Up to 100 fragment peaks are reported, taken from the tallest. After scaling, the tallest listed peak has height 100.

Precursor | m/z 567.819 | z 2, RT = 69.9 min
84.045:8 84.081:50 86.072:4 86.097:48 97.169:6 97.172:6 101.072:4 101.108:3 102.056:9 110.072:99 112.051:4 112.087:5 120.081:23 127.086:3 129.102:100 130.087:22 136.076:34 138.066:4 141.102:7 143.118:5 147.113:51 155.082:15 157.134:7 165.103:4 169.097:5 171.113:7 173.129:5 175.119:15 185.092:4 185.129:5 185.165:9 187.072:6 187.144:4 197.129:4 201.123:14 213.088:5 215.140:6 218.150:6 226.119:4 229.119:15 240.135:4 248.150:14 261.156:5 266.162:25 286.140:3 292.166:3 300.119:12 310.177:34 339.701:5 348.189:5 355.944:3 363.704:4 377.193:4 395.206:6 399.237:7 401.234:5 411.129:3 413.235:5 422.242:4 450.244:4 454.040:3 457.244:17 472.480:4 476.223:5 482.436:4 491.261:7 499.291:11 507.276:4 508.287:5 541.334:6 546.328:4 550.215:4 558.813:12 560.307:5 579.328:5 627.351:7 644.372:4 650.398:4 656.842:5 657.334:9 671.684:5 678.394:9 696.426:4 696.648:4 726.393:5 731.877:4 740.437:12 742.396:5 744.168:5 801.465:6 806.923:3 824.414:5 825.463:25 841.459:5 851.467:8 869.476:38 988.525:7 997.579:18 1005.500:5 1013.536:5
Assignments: 147.113 [y1 +K]; 310.177 [y2 +Y]; 457.244 [y3 +F]; 627.351 [y5 +AV]; 740.437 [y6 +L]; 869.476 [y7 +E]; 997.579 [y8 +K]; 499.291 [y8 2+]; 266.162 [b2 +HK]; 395.206 [b3 +E]; 508.287 [b4 +L]; 579.328 [b5 +A]; 678.394 [b6 +V]; 339.701 [b6 2+]; 825.463 [b7 +F]; 413.235 [b7 2+]; 988.525 [b8 +Y]; 129.102 [y1-H2O]; 130.087 [y1-NH3]; 292.166 [y2-H2O]; 851.467 [y7-H2O]; 248.150 [b2-H2O]; 377.193 [b3-H2O]; 491.261 [b4-NH3]; 650.398 [a6]; 558.813 [precursor-H2O 2+]; 143.118 [int(AV-CO)]; 157.134 [int(LA-CO)]; 171.113 [int(AV)]; 185.129 [int(LA)]; 84.045 [imm E-H2O]; 84.081 [imm K-NH3]; 86.097 [imm L/I]; 101.108 [imm K]; 102.056 [imm E]; 110.072 [imm H]; 120.081 [imm F]; 136.076 [imm Y]
Match: HKELAVFYK [99%]
Modified residues: none
Formula: C55H83N13O13
Theoretical neutral mass: 1133.6233 Da
Intensity explained: 69%

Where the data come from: The sample was taken from Drosophila melanogaster. Recorded for this sample: strain: S2R+; material: cells; genotype: control knockdown (lacZ dsRNA). Digestion enzyme: trypsin. Spectra were acquired by HCD fragmentation; the instrument was Q Exactive Plus.